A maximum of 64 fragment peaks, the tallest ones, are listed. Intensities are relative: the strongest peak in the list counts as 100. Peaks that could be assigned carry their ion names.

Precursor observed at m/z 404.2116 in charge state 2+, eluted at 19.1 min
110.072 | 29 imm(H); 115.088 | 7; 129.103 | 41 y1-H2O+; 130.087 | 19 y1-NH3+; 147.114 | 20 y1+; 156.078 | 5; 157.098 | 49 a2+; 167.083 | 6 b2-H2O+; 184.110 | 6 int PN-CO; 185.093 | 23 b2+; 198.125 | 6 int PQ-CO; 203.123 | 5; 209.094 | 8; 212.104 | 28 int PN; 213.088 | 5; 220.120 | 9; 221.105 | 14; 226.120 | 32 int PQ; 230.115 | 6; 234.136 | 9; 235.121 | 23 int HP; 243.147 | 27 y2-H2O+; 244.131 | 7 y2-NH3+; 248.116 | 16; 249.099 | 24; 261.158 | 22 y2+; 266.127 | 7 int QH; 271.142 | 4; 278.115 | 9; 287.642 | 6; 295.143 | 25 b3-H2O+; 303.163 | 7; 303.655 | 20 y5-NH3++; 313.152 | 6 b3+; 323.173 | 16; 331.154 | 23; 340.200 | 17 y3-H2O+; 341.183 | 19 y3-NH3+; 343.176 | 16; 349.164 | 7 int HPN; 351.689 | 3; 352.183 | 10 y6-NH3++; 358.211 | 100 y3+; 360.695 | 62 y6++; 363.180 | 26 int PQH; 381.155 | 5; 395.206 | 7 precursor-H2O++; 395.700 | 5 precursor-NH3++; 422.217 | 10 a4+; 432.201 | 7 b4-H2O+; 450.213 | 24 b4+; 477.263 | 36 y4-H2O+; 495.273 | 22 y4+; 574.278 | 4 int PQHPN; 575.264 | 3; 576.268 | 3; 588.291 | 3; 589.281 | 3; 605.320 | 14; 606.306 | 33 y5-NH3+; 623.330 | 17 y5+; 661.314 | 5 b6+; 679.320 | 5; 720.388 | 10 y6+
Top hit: SPQHPNK, 0.99
Modified residues: none
Elemental formula: C34H54N12O11
Precursor error: +6.4 ppm
Matched intensity: 78%
Protein: Olfactomedin-4 (OLFM4, Q6UX06)
Residues: 279-285
Organism: Homo sapiens
Neutral mass: 806.409 Da

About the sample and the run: The sample originates from Homo sapiens. Fragmentation | HCD.